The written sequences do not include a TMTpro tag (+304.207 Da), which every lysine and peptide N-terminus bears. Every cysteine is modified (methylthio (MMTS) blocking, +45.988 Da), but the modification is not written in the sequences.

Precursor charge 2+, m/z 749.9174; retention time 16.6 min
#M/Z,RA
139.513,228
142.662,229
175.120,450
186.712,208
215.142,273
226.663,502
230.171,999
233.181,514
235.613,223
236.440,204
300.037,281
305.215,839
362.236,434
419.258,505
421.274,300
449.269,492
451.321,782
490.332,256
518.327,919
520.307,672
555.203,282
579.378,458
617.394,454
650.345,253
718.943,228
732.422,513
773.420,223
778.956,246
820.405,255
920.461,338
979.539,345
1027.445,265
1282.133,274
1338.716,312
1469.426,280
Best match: GSAPSSEGAK [firm, 99%]
Matched intensity: 35%
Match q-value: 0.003
Neutral mass: 1497.820 Da
Termini: one end was not made by the enzyme
Matched peaks: cleaved tag = 305.22 | b1 = 362.24 | a2 = 421.27 | b2 = 449.27 | y1 = 451.32 | b3 = 520.31 | y3 = 579.38 | b6-H2O = 773.42 | b7 = 920.46 | y7 = 979.54

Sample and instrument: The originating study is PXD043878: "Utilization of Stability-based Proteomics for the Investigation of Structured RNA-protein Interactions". Sample from Homo sapiens. Sample conditions: strain: LNCaP; material: nuclear lysate. Digestion: trypsin. Precursors were fragmented using HCD; instrument: Orbitrap Exploris 480.